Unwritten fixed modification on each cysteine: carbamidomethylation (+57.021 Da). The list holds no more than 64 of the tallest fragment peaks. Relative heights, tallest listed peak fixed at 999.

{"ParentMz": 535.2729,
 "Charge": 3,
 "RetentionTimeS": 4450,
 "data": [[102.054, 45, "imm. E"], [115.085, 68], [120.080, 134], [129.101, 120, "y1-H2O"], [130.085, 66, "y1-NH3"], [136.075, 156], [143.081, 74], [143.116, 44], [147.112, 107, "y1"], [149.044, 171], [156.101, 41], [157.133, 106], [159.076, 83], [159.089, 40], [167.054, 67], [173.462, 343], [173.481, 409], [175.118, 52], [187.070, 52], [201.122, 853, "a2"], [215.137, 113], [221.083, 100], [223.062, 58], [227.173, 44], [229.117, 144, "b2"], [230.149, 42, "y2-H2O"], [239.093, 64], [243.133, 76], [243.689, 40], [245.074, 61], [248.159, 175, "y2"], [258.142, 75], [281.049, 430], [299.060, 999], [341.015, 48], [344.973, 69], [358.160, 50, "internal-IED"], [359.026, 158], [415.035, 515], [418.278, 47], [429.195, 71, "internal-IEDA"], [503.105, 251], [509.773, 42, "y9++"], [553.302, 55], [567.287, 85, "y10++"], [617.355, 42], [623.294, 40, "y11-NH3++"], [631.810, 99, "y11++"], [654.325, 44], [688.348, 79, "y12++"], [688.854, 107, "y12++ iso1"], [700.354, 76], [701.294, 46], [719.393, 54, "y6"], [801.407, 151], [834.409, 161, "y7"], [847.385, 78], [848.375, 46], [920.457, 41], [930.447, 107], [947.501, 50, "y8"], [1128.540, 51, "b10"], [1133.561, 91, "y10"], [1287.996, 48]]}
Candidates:
1) DIIEDAIDDKLDTK | high, 99%
Chemical formula: C68H114N16O28 | Calculated monoisotopic mass: 1602.7988 Da | Mass error: -1.2 ppm | Intensity explained: 31% | Bond coverage: 10 of 13 | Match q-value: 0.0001 | Measured neutral mass: 1602.797 Da

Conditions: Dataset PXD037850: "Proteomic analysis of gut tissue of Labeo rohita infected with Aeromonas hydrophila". Taxonomy: Labeo rohita. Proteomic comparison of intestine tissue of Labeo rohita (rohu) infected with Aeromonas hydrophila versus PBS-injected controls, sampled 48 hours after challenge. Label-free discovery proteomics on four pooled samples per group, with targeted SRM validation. Experimental condition: material: intestine tissue; treatment: vehicle (PBS injection); time: 48 hours post infection. Enzyme used for proteolysis: trypsin. Fragmentation by HCD; spectra measured on Orbitrap Fusion.